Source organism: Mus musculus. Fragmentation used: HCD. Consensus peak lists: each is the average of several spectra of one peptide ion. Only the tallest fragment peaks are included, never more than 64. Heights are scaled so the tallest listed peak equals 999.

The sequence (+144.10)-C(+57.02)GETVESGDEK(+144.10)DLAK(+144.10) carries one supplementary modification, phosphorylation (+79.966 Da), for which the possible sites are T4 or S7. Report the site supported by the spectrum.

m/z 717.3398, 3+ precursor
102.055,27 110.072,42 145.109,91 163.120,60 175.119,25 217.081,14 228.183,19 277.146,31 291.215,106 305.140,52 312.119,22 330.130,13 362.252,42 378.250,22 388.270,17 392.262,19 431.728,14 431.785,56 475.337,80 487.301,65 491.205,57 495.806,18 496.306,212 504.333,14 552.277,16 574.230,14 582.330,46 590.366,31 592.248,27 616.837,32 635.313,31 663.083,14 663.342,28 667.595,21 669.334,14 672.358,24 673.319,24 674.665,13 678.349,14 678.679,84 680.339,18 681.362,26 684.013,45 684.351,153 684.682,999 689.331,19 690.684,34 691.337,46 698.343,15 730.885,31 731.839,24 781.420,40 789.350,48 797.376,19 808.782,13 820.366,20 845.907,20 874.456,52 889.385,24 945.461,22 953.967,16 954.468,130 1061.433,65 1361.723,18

The signal assigned to b4 at 592.248 and b6 at 820.366 is compatible with S7 and not with T4. The site is S7: (+144.10)-C(+57.02)GETVES(+79.97)GDEK(+144.10)DLAK(+144.10).

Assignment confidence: 0.99
Matched peaks: 102.055: imm. E; 145.109: tag ion; 277.146: a1; 291.215: y1; 305.140: b1; 362.252: y2; 431.785: y5++; 475.337: y3; 487.301: y6-H2O++; 491.205: b3; 496.306: y6++; 582.330: y8++; 590.366: y4; 592.248: b4; 616.837: y9-H3PO4++; 681.362: y10-H3PO4++; 684.682: p-H3PO4+++; 731.839: b11-H3PO4++; 781.420: y12-H3PO4++; 789.350: b12-H3PO4++; 820.366: b6; 874.456: y14-H3PO4++; 889.385: b7-H3PO4; 1061.433: b9-H3PO4; 1361.723: y10-H3PO4